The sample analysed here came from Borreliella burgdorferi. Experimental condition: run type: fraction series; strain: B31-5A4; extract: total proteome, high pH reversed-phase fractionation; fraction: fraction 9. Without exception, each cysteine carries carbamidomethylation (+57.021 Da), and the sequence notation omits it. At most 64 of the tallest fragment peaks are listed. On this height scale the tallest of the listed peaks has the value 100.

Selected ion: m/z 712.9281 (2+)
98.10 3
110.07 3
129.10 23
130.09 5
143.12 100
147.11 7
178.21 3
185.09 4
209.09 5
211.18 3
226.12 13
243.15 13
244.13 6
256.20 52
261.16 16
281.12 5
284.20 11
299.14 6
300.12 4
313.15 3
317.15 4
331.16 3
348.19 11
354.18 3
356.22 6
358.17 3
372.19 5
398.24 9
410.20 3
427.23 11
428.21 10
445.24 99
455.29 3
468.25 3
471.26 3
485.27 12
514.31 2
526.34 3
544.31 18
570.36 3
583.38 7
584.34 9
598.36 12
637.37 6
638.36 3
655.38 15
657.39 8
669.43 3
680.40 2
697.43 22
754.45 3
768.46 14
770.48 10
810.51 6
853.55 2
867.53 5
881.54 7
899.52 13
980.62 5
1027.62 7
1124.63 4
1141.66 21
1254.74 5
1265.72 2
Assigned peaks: no ion series assigned
Best match: not identified
Observed mass: 1423.842 Da